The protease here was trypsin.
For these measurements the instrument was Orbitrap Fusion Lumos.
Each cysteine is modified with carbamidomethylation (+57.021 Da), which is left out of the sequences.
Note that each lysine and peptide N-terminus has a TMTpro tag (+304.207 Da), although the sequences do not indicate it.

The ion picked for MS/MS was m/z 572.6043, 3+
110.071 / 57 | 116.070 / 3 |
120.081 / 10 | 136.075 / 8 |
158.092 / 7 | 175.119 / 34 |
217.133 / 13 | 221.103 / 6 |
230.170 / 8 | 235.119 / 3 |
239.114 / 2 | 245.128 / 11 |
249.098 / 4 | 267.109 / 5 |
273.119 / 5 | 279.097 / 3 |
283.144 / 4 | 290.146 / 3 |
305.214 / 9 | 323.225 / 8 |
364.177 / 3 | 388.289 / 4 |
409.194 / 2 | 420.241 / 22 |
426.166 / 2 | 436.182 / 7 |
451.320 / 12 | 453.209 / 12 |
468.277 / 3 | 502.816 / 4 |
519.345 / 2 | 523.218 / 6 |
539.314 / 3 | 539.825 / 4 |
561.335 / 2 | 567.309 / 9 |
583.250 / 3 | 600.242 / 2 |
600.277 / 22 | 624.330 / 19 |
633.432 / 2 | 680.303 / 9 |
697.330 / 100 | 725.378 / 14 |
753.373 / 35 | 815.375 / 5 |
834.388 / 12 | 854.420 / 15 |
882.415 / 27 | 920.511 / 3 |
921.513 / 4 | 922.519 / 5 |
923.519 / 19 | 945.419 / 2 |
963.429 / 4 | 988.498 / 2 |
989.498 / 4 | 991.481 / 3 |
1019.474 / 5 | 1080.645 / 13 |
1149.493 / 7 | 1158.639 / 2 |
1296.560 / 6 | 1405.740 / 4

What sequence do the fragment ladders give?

The precursor's neutral mass is 1714.791 Da, given m/z 572.6043 and charge 3+.

The y series is read from the C-terminus and starts from water plus a proton (19.018):
y1 175.119: +156.101 = R
y2 290.146: +115.027 = D
y3 453.209: +163.063 = Y
y4 600.277: +147.068 = F
y5 697.330: +97.053 = P
y6 834.388: +137.058 = H
y7 963.429: +129.041 = E
y 1149.493: +186.064 = maybe W, or A + D, or E + G; order not shown
y 1296.560: +147.067 = F
Taking the last y ion from MH+ leaves 419.24 = D with the terminal +304.21

b series, N-terminal end first, starting from the mass of a proton (1.007):
b1 420.241: +419.234 = D with the terminal +304.21
b2 567.309: +147.068 = F
b3 624.330: +57.021 = G
b4 753.373: +129.043 = E
b5 882.415: +129.042 = E
b6 1019.474: +137.059 = H

DFGEEHPFYDR is the matched peptide, and its calculated mass is 1714.791 Da.

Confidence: secure
Peak identities:
697.330	y5
110.071	imm H
753.373	b4
175.119	y1
882.415	b5
600.277	y4
420.241	b1
624.330	b3
854.420	a5
725.378	a4
217.133	PF-CO internal
453.209	y3
834.388	y6
245.128	PF internal
120.081	imm F
305.214	intact tag
567.309	b2
680.303	y5-NH3
136.075	imm Y
436.182	y3-NH3
1149.493	y9
158.092	y1-NH3
1296.560	y10
523.218	PFYD internal
273.119	y2-NH3
1019.474	b6
267.109	EH internal
963.429	y7
249.098	EH-H2O internal
235.119	HP internal
991.481	a6
290.146	y2
279.097	YD internal
583.250	y4-NH3
539.314	a2
426.166	FYD internal
945.419	y7-H2O
239.114	EH-CO internal